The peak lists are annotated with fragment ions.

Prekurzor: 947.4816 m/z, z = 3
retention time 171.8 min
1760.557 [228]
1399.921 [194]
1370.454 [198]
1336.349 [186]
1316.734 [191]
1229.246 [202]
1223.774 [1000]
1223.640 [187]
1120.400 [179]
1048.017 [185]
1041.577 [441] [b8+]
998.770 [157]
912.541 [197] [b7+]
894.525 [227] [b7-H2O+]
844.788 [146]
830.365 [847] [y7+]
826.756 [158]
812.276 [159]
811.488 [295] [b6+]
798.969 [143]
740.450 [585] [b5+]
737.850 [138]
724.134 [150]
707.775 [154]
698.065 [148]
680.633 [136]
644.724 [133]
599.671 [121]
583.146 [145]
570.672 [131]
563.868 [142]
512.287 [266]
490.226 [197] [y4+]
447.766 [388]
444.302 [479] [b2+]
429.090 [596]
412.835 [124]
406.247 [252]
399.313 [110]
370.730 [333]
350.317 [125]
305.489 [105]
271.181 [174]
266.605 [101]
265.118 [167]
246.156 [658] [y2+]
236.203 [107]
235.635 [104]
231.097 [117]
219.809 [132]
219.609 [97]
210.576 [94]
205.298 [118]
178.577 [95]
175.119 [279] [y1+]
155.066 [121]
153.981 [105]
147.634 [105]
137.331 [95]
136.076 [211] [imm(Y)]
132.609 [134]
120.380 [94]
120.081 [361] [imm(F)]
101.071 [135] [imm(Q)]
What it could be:
#1 (+229.16)-TLPAQATEYTFAFIQVPQDEDAR, probability 90%
Theoretical neutral mass: 2839.4231 Da; Precursor mass error: -0.1 ppm; Intensity explained: 35%; Bonds covered: 9 of 22

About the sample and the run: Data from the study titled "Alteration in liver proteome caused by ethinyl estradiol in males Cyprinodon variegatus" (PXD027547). This sample is of Cyprinodon variegatus origin. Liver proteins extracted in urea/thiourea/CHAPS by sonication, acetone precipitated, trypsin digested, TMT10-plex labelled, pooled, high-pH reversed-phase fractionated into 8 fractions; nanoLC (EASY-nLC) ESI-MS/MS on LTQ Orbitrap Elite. Sample conditions: run type: fraction series; material: liver; sex: male; TMT mix: 5 ethinyl estradiol 100 ng/L pools and 5 solvent control (DMSO) pools; time: 7 days exposure. Proteins were proteolysed with trypsin. Tandem mass spectra were obtained on LTQ Orbitrap Elite.